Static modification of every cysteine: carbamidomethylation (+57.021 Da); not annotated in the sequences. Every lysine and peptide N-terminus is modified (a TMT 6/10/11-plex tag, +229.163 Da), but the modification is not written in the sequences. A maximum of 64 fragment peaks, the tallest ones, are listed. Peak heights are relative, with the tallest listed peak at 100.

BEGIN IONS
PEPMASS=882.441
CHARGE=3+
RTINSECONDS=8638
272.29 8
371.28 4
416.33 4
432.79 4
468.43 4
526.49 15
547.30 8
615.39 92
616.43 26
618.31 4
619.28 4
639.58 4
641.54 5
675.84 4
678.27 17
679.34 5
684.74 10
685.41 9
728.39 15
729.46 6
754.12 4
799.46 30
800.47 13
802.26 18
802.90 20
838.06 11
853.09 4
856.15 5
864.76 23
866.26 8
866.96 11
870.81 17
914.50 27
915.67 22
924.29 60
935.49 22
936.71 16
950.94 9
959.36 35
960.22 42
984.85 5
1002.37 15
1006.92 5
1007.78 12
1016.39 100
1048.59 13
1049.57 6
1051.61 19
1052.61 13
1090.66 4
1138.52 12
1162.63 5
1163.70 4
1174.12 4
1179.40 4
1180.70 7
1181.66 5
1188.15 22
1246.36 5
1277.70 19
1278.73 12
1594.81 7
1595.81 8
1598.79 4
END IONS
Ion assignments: 272.29 -> y2 +PR; 371.28 -> y3 +V; 615.39 -> y5 +PF; 728.39 -> y6 +L; 799.46 -> y7 +A; 914.50 -> y8 +D; 1051.61 -> y9 +H; 526.49 -> y9^2; 1180.70 -> y10 +E; 641.54 -> y11^2 +T; 684.74 -> y12^2 +S; 856.15 -> y15^2 +LND; 416.33 -> b2 +SV; 547.30 -> b3 +M; 678.27 -> b4 +M; 935.49 -> b6 +WA; 1048.59 -> b7 +L; 1162.63 -> b8 +N; 1277.70 -> b9 +D; 1594.81 -> b12 +STE; 924.29 -> b14^2 +HD; 959.36 -> b15^2 +A; 1016.39 -> b16^2 +L; 1138.52 -> b18^2 +PF; 675.84 -> y12-18^2; 616.43 -> y5 M+1; 679.34 -> b4 M+1; 729.46 -> y6 M+1; 800.47 -> y7 M+1; 1049.57 -> b7 M+1; 1052.61 -> y9 M+1; 1163.70 -> b8 M+1; 1181.66 -> y10 M+1; 1278.73 -> b9 M+1; 1595.81 -> b12 M+1
Leading candidate: SVMMWALNDSTEHDALPFVPR
Certainty: secure
Modified residues: only the fixed ones
Calculated monoisotopic mass: 2644.2981 Da
Bond coverage: 16 of 20
Protein match: Guanine nucleotide-binding protein (PAPYR_234, A0ABQ8UVT2)
Protein's organism: Paratrimastix pyriformis
Order not fixed by the main ion series: S1-V2, W5-A6, P17-F18, P20-R21

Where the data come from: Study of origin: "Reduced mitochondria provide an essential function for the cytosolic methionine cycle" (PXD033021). The biological source of the sample is Paratrimastix pyriformis. Recorded for this sample: material: cells; tmt channels: differential centrifugation subcellular fractions (LOPIT). The enzyme used for digestion was trypsin. The fragmentation method was CID, and the measurements were made on Orbitrap Fusion. Low-resolution MS/MS; allow 0.5 m/z on fragment masses.